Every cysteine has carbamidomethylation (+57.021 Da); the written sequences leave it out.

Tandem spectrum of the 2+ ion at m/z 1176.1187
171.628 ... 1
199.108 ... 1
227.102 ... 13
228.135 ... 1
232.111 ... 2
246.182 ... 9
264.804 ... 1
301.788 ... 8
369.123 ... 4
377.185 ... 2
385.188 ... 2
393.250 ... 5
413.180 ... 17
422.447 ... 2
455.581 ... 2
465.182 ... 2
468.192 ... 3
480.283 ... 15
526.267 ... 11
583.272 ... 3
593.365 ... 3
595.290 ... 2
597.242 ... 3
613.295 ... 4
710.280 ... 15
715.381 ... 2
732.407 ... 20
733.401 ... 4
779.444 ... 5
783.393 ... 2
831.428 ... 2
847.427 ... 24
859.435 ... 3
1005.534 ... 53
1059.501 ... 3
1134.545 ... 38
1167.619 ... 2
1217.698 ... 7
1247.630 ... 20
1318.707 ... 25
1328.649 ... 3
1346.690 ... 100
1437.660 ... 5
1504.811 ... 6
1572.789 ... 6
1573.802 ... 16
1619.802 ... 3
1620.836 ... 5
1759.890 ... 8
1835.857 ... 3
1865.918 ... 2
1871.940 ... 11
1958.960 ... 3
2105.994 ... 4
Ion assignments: 246.182 y2+ | 393.250 y3+ | 480.283 y4+ | 593.365 y5+ | 779.444 y6+ | 1005.534 y8+ | 1217.698 y10+ | 1504.811 y13+ | 1619.802 y14+ | 732.407 b6+ | 847.427 b7+ | 1134.545 b10+ | 1247.630 b11+ | 1346.690 b12+ | 1572.789 b14+ | 1871.940 b16+ | 1958.960 b17+ | 859.435 y15-NH3++ | 715.381 b6-NH3+ | 1318.707 a12+ | 1167.619 p-NH3++ | 199.108 int. PE-CO | 227.102 int. PE | 413.180 int. PEW | 526.267 int. PEWL | 613.295 int. PEWLS
Possible sequences: {"RVFITDDATDLVPEWLSFVK": "99%"}
Mods: none | Formula: C110H167N25O32 | Monoisotopic mass: 2350.2209 Da | Mass error: +0.8 ppm | Cleavages seen: 10 of 19 | Protein match: Histidine kinase/HSP90-like ATPase domain-containing protein (SMACR_04445, A0A8S8ZWW4) | Residues the ladder does not order: R1-D6, A8-D10, P13-E14, V19-K20

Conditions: Organism: Sordaria macrospora. Sample conditions: strain: R19027 (wild type); genotype: wild type; genome: PRJNA391581; material: mycelium; time: 7 days; medium: BMM liquid medium; method: trypsin digestion, pH 8. The proteins underwent trypsin digestion.